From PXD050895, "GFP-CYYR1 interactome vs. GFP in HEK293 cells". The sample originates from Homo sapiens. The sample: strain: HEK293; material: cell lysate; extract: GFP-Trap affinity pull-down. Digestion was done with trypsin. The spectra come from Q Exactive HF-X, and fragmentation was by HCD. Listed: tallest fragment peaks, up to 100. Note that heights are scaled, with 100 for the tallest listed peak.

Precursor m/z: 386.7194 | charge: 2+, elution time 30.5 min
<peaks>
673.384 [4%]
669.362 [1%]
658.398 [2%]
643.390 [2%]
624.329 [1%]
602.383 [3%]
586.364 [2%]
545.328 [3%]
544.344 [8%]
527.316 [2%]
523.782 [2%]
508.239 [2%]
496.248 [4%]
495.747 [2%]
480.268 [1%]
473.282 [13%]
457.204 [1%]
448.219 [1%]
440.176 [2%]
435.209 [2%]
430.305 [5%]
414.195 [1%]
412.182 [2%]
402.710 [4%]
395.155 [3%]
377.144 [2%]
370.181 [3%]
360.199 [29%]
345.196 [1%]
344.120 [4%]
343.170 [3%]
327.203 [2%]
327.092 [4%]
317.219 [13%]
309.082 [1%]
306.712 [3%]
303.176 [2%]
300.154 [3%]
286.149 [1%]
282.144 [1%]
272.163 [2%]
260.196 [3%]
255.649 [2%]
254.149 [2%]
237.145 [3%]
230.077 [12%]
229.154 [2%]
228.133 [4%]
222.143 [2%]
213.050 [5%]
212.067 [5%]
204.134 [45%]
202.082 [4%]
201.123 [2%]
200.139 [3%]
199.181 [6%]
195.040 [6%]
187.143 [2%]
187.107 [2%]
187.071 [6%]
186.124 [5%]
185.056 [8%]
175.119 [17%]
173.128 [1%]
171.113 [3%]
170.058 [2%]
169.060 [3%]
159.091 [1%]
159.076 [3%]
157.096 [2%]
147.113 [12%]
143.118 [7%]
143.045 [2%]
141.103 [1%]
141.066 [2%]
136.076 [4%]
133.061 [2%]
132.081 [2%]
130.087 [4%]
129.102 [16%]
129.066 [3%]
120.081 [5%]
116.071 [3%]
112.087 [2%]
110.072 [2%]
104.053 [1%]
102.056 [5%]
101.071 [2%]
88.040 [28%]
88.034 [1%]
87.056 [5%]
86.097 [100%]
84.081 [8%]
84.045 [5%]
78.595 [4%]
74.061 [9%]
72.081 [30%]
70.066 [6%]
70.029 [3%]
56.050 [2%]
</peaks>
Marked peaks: 84.045 E-H2O immonium | 86.097 L/I immonium | 101.071 Q immonium | 102.056 a1 | 112.087 R-NH3 immonium | 159.076 a2 | 169.060 b2-H2O | 175.119 y1 | 187.071 b2 | 237.145 y4²⁺ | 272.163 a3 | 282.144 b3-H2O | 286.149 y2-NH3 | 300.154 b3 | 303.176 y2 | 343.170 y3-NH3 | 360.199 y3 | 473.282 y4 | 586.364 y5 | 643.390 y6
Proposed sequence: EGLLGQR (99%)
PTMs: none
Formula: C32H57N11O11
Monoisotopic mass: 771.4239 Da
Bond coverage: 6 of 6
Neutral mass: 771.424 Da
Order taken from the database: none